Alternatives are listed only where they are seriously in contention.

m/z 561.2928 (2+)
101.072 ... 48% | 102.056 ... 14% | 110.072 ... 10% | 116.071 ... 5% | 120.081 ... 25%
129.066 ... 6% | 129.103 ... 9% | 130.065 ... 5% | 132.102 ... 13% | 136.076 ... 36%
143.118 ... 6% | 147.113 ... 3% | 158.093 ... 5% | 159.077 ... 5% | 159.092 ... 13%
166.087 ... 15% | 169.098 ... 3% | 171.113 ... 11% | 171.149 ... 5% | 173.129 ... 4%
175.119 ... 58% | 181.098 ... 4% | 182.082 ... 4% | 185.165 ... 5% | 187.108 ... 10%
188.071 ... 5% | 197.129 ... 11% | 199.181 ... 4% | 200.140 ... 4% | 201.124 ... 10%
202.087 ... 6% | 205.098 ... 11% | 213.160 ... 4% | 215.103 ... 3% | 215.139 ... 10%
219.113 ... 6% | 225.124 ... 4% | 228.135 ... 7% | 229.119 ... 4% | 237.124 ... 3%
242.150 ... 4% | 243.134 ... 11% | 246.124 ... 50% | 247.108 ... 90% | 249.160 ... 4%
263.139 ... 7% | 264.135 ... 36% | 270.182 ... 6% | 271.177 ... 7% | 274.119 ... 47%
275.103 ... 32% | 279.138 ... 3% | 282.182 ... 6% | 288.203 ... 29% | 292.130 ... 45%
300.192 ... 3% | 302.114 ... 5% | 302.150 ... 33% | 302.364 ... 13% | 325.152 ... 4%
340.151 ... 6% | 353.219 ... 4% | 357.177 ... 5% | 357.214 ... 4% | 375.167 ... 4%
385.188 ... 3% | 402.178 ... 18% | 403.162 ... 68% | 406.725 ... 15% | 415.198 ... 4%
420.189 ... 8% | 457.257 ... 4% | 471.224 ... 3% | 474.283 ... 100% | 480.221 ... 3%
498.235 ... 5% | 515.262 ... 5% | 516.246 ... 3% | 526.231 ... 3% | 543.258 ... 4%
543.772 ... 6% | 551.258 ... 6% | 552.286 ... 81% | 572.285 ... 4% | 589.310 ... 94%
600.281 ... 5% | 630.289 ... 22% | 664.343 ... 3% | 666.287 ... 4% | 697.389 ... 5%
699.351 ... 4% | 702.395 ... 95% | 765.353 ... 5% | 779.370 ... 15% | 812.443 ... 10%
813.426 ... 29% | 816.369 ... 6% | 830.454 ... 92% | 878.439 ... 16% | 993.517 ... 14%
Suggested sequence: QYQLDWIR (prob. 60%) / QYQLDWLR (prob. 35%)
I/L variants: identical fragment masses.
Neutral mass: 1120.571 Da
Fragment assignments (top candidate): 175.119: y1, 288.203: y2, 474.283: y3, 589.310: y4, 702.395: y5, 830.454: y6, 993.517: y7, 292.130: b2, 420.189: b3, 158.093: y1-NH3, 271.177: y2-NH3, 457.257: y3-NH3, 572.285: y4-NH3, 812.443: y6-H2O, 813.426: y6-NH3, 406.725: y6-H2O++, 274.119: b2-H2O, 275.103: b2-NH3, 402.178: b3-H2O, 403.162: b3-NH3, 515.262: b4-H2O, 516.246: b4-NH3, 630.289: b5-H2O, 816.369: b6-H2O, 101.072: a1, 264.135: a2, 552.286: parent-H2O++, 201.124: LD-CO internal, 229.119: LD internal, 242.150: QL internal, 302.114: DW internal, 357.177: QLD internal, 415.198: LDW internal, 543.258: QLDW internal, 136.076: Y immonium, 159.092: W immonium

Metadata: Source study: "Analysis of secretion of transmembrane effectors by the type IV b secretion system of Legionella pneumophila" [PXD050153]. Taxon: Legionella pneumophila. Cleaved with trypsin. MS/MS on Q Exactive, fragmentation by HCD.